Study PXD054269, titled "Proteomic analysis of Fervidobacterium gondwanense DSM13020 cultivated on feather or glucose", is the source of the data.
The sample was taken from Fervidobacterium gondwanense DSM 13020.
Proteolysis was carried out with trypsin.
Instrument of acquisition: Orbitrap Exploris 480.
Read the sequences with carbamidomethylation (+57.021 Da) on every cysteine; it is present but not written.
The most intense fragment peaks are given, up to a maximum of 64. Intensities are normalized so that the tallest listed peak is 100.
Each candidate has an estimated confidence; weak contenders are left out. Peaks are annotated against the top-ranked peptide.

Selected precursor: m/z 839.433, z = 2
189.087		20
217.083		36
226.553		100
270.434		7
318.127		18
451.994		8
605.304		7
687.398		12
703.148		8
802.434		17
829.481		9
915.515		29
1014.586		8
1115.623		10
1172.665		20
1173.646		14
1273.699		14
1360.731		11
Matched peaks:
687.398	y6
802.434	y7 +D
915.515	y8 +I
1014.586	y9 +V
1115.623	y10 +T
1172.665	y11 +G
1273.699	y12 +T
1360.731	y13 +S
217.083	b2 +SE
318.127	b3 +T
189.087	a2
First choice: SETSTGTVIDLENIAK - 99%
Modified residues: none; Theoretical neutral mass: 1676.8469 Da; Cleavages seen: 9 of 15; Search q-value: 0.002; Neutral mass: 1676.851 Da